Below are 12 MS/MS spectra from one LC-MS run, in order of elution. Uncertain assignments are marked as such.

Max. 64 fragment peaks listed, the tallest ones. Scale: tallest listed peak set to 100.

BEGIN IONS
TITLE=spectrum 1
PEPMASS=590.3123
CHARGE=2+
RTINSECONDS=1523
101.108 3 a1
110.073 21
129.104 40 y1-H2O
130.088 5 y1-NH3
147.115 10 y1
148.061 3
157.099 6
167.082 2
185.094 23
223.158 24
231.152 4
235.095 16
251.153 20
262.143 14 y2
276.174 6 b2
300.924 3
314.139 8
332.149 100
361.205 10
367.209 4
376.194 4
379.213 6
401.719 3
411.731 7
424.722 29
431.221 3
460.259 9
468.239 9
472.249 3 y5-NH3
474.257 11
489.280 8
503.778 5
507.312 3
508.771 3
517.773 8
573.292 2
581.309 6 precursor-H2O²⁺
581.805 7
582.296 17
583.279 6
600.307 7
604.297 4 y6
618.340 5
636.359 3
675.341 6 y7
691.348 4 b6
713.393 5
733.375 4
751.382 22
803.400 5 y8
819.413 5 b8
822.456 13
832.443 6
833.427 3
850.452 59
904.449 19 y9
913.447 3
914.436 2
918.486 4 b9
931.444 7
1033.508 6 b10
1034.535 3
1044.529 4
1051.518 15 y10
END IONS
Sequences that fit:
1. KFTQADGAVDK, 99%
Chemical formula: C51H82N14O18 | Calculated mass: 1178.5932 Da | Precursor error: +14.3 ppm | Explained intensity: 23%

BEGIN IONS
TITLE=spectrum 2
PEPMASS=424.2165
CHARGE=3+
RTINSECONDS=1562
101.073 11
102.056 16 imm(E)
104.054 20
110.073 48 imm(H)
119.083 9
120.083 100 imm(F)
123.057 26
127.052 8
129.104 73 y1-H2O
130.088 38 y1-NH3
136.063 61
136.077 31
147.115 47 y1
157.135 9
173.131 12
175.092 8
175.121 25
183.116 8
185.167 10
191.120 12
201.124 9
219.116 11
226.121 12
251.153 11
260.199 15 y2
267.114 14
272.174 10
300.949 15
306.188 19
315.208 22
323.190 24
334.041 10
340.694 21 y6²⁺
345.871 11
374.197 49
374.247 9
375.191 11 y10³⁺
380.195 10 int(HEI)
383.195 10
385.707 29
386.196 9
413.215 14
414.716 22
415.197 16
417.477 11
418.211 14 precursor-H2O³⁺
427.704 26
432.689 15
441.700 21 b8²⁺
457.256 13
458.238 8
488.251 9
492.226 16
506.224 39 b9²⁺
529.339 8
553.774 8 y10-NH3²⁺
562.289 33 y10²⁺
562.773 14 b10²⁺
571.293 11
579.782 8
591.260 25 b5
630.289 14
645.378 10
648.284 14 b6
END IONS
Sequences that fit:
1. FN[+0.9840]RGDGPHEIK, 95%
Chemical formula: C55H83N17O18 | Calculated mass: 1269.6102 Da | Precursor error: +13.7 ppm | Explained intensity: 43%

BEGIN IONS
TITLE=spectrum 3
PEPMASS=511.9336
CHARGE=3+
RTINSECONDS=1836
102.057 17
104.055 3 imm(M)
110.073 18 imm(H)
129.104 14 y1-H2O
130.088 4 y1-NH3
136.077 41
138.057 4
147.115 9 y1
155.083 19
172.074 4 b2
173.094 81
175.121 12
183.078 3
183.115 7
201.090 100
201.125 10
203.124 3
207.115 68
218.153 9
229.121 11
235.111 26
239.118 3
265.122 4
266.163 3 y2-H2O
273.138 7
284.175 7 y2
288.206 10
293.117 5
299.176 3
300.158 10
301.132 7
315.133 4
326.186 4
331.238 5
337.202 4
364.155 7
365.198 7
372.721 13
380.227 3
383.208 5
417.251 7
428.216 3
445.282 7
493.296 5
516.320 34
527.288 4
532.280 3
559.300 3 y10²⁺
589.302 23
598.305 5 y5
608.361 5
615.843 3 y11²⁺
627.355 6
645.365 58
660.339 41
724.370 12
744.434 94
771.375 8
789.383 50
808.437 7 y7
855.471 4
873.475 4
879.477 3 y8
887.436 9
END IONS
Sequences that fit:
1. NGMITHAPLAQDHK at M+1, 90%
Chemical formula: C65H105N21O20S | Calculated mass: 1531.7565 Da | Explained intensity: 9% | Protein: Phosphoribosylamine--glycine ligase (purD, A0AB35FZ96)

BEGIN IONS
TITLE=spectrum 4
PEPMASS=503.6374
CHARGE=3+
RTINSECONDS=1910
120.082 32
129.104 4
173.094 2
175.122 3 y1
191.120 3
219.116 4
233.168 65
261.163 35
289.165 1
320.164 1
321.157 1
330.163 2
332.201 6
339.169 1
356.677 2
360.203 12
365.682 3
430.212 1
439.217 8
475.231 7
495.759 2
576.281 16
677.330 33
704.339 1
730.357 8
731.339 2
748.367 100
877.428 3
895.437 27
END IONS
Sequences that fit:
1. IKTTGQLNAVHVAR at M+1, 30%
2. another sequence or form, 70%

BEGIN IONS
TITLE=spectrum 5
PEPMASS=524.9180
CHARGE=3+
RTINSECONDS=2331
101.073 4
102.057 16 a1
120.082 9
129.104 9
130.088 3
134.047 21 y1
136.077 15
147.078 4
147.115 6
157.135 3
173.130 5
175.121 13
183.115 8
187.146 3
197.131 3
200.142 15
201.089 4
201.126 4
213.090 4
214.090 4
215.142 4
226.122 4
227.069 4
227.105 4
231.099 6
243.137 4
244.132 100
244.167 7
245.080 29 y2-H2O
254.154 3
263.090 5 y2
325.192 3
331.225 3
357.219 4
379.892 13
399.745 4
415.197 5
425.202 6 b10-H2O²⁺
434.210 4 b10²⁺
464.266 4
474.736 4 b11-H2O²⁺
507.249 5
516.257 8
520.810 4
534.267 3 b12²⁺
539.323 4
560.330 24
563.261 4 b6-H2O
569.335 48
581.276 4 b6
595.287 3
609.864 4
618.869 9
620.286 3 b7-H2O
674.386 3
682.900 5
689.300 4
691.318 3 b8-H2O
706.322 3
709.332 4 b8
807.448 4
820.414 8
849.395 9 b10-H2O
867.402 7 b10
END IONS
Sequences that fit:
1. EGGHTVGAGTVTEIED at M+1, 90%
Chemical formula: C64H102N18O28 | Calculated mass: 1570.7111 Da | Explained intensity: 22%

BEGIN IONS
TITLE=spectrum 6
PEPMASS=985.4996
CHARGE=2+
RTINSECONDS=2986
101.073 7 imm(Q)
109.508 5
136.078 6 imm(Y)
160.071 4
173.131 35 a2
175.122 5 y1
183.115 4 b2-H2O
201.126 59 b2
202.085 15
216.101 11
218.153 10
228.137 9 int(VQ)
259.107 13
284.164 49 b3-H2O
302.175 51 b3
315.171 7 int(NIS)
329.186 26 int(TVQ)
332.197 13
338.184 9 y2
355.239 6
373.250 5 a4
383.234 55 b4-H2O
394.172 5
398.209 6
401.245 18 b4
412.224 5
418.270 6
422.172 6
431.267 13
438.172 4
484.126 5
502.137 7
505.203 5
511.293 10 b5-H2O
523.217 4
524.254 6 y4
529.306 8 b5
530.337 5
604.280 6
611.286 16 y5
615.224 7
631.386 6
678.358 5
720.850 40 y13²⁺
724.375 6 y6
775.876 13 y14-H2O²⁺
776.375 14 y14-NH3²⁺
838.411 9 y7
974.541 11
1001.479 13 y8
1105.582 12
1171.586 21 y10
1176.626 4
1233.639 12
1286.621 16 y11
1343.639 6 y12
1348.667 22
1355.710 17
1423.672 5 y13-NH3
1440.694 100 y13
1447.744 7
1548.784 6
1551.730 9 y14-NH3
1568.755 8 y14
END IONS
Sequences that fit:
1. SITVQPGN[+0.9840]GIYNISGEYR at M+1, 90%
Chemical formula: C86H133N23O30 | Calculated mass: 1967.9589 Da | Explained intensity: 71%

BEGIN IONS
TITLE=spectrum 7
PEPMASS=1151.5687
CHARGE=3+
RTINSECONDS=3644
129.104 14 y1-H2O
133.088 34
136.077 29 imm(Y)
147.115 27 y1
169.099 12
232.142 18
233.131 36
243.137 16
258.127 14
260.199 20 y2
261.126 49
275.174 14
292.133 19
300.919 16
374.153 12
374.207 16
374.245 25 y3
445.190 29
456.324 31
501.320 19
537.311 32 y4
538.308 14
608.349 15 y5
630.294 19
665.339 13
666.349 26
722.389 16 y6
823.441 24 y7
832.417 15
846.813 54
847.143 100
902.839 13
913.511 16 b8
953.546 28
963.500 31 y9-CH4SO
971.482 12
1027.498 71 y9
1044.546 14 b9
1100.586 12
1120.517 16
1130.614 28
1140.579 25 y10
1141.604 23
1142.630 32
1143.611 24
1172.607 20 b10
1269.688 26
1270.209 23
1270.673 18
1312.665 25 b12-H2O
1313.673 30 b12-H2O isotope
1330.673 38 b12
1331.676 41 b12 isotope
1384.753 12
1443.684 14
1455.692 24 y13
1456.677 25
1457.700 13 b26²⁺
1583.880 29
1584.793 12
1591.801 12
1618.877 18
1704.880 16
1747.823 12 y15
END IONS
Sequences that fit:
1. MVATLLHFMQGTPYIYQ[+0.9840]GEEIGM[+15.9949]TNAYNLK at M+2, 80%
2. MVATLLHFMQGTPYIYQGEEIGM[+15.9949]TNAYNLK at M+3, 10%
The 1 Da shift has two readings: isotope or deamidation.

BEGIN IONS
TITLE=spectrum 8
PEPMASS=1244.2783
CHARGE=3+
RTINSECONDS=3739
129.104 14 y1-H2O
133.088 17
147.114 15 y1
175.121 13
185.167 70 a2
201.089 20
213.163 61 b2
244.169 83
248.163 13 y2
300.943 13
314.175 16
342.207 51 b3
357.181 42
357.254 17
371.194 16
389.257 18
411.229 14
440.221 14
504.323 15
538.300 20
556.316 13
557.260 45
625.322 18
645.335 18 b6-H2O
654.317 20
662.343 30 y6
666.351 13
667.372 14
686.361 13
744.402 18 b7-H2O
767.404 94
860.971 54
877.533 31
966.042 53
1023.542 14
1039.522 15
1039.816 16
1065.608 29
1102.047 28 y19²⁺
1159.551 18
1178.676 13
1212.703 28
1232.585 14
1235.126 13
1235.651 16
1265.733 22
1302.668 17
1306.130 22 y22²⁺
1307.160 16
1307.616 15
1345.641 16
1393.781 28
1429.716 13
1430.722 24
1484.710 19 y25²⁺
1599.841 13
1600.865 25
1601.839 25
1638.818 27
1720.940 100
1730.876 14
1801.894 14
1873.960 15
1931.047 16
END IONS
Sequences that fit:
1. IVEYGTVDEIFFNPQHPYTWGLLNSM[+15.9949]PTTDTK at M+1, 70%
2. IVEYGTVDEIFFNPQHPYTW[+15.9949]GLLNSMPTTDTK at M+1, 15%
3. another sequence or form, 15%
The doubt is over which residue is modified.

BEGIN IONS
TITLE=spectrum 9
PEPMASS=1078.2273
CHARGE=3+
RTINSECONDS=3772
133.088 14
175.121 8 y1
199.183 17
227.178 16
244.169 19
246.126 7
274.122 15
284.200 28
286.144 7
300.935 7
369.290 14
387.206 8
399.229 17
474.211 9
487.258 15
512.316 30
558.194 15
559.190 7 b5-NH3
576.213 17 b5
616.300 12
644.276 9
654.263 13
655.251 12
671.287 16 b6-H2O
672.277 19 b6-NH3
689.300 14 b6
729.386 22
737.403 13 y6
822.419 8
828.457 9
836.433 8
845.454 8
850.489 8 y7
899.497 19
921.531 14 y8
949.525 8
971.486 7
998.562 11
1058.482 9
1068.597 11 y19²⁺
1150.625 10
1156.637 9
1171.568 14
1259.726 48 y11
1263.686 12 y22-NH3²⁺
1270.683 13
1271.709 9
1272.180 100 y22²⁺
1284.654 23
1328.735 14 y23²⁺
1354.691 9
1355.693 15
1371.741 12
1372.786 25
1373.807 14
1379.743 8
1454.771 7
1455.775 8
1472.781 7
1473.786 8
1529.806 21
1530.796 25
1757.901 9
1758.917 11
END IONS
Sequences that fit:
1. MDNNTLPFYNLNDGHILPQIALGTYQIR at M+1, 90%
Chemical formula: C145H223N39O43S | Calculated mass: 3230.6183 Da | Explained intensity: 32% | Protein: Aldo/keto reductase (KII88_06155, A0AB35FZS0)

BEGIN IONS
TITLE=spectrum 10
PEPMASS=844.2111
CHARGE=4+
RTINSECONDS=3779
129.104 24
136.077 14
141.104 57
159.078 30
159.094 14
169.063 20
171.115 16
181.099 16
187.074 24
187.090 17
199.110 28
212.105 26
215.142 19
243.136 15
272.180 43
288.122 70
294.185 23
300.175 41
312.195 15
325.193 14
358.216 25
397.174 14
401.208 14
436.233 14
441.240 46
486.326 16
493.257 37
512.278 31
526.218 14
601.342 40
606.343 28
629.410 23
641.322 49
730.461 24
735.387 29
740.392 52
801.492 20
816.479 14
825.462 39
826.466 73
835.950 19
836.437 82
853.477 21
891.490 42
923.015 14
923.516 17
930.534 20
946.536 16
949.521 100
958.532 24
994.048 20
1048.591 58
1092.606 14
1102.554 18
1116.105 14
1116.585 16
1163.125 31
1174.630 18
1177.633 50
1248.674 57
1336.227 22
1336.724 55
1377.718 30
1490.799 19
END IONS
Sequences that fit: none found

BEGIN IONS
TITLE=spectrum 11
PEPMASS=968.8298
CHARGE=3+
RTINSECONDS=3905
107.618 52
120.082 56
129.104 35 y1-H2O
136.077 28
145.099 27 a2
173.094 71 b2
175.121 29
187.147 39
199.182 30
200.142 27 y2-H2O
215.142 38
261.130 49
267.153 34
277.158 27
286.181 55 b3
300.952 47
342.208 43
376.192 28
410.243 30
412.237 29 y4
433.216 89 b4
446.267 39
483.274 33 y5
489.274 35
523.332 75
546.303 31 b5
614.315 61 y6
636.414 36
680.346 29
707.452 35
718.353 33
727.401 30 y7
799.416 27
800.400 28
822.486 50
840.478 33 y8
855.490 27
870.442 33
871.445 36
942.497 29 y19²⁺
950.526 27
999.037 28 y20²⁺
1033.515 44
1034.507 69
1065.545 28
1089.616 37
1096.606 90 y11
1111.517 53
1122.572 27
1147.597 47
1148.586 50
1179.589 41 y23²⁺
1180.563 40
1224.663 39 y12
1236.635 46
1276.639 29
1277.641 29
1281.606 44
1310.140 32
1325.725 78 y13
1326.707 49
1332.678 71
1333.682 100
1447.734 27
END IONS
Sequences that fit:
1. TAIM[+15.9949]IDDMIDTAGTITQGAQLIMAHGAK at M+1, 99%
Chemical formula: C122H207N33O42S3 | Calculated mass: 2902.4239 Da | Explained intensity: 31%

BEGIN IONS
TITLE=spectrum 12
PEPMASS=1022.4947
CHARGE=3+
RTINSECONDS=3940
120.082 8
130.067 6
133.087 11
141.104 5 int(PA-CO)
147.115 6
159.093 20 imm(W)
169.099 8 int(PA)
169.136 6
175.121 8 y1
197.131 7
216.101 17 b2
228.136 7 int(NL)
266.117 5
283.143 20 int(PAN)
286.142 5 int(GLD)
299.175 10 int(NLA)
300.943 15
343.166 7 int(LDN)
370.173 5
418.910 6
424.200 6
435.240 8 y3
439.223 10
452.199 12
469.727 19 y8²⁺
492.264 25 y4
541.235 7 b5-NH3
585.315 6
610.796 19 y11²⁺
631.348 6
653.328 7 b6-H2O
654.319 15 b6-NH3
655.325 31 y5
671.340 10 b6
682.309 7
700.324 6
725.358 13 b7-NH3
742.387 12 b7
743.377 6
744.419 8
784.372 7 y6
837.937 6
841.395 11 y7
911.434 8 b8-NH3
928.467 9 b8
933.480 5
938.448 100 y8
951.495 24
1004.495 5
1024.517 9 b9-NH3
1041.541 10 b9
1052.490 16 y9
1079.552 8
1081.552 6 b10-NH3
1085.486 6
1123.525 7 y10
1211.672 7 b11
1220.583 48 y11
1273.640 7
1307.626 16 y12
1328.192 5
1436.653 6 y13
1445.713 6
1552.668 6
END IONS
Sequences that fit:
1. SQLDNLAWLGLDWDESPANPGEYGPYR at M+2, 99%
Chemical formula: C138H195N35O45 | Calculated mass: 3062.4046 Da | Explained intensity: 71% | Protein: Glutamate--tRNA ligase (gltX, A0AB35G0R2)

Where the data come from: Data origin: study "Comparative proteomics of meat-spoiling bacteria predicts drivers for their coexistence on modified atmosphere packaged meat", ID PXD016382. Conditions of this sample: material: bacterial cells; medium: meat simulation medium; time: exponential growth phase. Digested with trypsin. Spectra were recorded on Q Exactive HF-X using HCD fragmentation.